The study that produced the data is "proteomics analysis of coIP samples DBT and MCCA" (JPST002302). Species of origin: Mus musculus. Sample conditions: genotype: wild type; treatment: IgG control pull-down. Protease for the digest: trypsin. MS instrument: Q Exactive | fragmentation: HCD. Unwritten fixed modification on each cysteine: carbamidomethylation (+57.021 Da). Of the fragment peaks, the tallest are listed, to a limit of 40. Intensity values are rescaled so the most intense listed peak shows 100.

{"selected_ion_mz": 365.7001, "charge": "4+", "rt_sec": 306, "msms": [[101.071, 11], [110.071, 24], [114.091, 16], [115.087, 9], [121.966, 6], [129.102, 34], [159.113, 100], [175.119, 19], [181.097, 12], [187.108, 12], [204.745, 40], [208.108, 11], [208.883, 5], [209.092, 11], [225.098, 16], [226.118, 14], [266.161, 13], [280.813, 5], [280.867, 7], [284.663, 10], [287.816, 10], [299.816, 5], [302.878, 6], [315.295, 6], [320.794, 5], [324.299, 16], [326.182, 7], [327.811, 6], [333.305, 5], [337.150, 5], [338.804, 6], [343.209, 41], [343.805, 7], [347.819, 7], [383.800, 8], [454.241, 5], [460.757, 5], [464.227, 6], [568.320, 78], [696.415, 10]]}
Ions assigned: 175.12 (y1), 343.21 (y3), 568.32 (y5), 284.66 (y5^2+), 696.42 (y6), 460.76 (y8^2+), 187.11 (b2), 326.18 (y3-NH3), 454.24 (y4-NH3), 159.11 (a2), 225.10 (int(SH)), 226.12 (int(QP)), 266.16 (int(HK)), 101.07 (imm. Q), 110.07 (imm. H)
Putative peptide: SVQPQSHKPQPAR
Confidence in the match: near certain
Mods: none | Elemental formula: C62H102N22O19 | Matched intensity: 59% | Bonds covered: 6 of 12 | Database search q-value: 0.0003 | Source protein: La-related protein 1 (Larp1, Q6ZQ58) | Protein positions: 159-171 | Order not fixed by the main ion series: S1-V2, Q3-Q5, S6-H7, P9-Q10, P11-A12